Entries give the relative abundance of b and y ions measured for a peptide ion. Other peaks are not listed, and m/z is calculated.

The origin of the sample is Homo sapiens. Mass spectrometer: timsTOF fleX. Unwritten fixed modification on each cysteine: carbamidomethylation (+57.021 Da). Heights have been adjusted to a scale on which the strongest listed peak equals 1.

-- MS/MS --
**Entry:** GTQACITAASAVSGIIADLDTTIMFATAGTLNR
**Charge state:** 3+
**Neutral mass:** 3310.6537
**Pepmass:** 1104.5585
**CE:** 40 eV
Mass       Abund      assignment
631.287    0.84       b6
732.335    0.24       b7
732.400    0.49       y7
803.372    0.51       b8
803.437    0.13       y8
874.409    0.34       b9
905.954    0.30       y17(2+)
950.505    0.65       y9
961.441    0.88       b10
962.496    0.50       y18(2+)
1032.478   0.65       b11
1047.549   0.51       y20(2+)
1081.546   0.61       y10
1091.065   0.32       y21(2+)
1131.546   0.82       b12
1219.633   0.13       y24(2+)
1255.152   0.13       y25(2+)
1290.671   1.00       y26(2+)
1341.194   0.71       y27(2+)

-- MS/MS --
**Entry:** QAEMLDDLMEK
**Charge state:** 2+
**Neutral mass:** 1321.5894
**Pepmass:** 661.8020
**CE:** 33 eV
Mass       Abund      assignment
688.297    0.11       b6
803.324    0.80       b7
863.418    0.25       y7
916.408    0.79       b8
994.458    1.00       y8
1123.501   0.39       y9
1194.538   0.10       y10

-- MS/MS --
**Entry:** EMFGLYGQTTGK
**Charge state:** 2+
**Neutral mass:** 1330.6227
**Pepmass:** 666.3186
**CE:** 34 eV
Mass       Abund      assignment
534.288    0.45       y5
867.457    0.74       y8
924.479    1.00       y9
926.408    0.13       b8
1071.547   0.80       y10

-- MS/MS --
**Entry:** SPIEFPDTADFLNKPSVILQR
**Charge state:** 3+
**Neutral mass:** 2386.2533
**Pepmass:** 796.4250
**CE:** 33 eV
Mass       Abund      assignment
858.968    0.30       y15(2+)
880.430    0.42       b16(2+)
887.415    0.24       b8
907.494    1.00       y16(2+)
929.965    0.07       b17(2+)
940.594    0.08       y8
981.028    0.56       y17(2+)
1045.549   0.24       y18(2+)
1054.637   0.30       y9
1073.479   0.31       b10
1102.092   0.68       y19(2+)

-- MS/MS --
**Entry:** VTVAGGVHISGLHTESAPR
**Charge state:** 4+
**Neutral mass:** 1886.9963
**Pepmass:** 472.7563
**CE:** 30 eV
Mass       Abund      assignment
721.399    0.25       b8
759.395    0.26       y15(2+)
797.390    0.46       y7
910.474    0.43       y8
967.496    0.96       y9
978.537    0.09       b11
1054.528   1.00       y10
1167.612   0.57       y11
1228.680   0.09       b13

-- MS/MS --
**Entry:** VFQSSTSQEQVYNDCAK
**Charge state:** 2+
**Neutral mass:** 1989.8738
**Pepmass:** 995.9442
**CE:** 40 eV
Mass       Abund      assignment
869.382    0.21       y7
994.448    0.18       b9
997.441    1.00       y8
1122.506   0.21       b10
1126.483   0.16       y9

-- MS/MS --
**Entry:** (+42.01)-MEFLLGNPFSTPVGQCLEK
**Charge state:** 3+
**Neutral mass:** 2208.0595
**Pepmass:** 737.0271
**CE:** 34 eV
Mass       Abund      assignment
633.313    0.30       y11(2+)
734.350    0.67       y6
767.372    0.21       y14(2+)
930.471    1.00       y8
944.455    0.19       b8
1031.519   0.71       y9
1091.523   0.65       b9
1118.551   0.09       y10

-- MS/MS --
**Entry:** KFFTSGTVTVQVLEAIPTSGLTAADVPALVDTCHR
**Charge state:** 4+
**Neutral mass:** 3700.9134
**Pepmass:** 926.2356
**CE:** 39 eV
Mass       Abund      assignment
769.388    0.27       b7
861.477    0.23       b16(2+)
891.944    0.06       y17(2+)
910.004    0.12       b17(2+)
990.994    1.00       y19(2+)
1047.536   0.54       y20(2+)
1068.526   0.19       y9
1147.576   0.30       y22(2+)
1167.594   0.39       y10
1295.699   0.16       b12
1353.658   0.11       y12

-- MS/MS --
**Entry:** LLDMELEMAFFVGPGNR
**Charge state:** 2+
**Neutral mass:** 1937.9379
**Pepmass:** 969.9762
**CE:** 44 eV
Mass       Abund      assignment
746.394    0.19       y7
844.412    0.19       b7
893.463    1.00       y8
964.500    0.86       y9
975.453    0.34       b8
1046.490   0.73       b9
1095.540   0.76       y10
1193.558   0.51       b10
1224.583   0.37       y11

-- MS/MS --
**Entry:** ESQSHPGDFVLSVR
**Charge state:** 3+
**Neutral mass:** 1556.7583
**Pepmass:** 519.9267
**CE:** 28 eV
Mass       Abund      assignment
607.320    1.00       y11(2+)
838.333    0.38       b8
892.489    0.89       y8
985.401    0.17       b9
989.541    0.59       y9

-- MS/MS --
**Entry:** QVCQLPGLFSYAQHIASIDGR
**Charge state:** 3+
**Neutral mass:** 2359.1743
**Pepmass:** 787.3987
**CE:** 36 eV
Mass       Abund      assignment
783.382    0.10       b7
815.396    0.15       b14(2+)
866.444    0.41       y16(2+)
868.464    0.13       y8
896.466    0.10       b8
922.986    0.66       y17(2+)
987.016    0.32       y18(2+)
996.522    0.63       y9
1043.534   0.70       b9
1067.031   0.32       y19(2+)
1067.559   1.00       y10

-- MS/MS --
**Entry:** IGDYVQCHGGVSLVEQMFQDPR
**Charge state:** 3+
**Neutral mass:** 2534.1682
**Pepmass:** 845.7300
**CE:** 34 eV
Mass       Abund      assignment
871.912    1.00       b16(2+)
921.425    0.57       y7
937.432    0.71       b17(2+)
973.420    0.72       b8
1050.467   0.46       y8